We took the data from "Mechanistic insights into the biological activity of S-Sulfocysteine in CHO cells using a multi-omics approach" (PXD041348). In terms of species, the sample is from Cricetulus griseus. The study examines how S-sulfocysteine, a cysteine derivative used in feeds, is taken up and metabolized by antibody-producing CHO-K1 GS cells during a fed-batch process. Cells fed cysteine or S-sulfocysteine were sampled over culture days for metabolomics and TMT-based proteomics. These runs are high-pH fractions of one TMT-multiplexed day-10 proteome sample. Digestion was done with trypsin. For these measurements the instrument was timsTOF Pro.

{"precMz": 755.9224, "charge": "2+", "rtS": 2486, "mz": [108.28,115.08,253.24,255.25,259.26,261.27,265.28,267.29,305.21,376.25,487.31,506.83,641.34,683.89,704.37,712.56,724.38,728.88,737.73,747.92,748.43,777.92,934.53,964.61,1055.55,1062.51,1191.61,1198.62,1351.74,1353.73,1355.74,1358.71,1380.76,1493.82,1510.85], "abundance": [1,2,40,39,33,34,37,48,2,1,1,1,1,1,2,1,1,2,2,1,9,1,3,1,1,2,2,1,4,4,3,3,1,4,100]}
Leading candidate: [+304.2071]-ANSGPNTNK[+304.2071] (confidence 0.35)
Neutral mass: 1509.830 Da
Fragment ions:
p+: 1510.85
y6+: 934.53
b1+: 376.25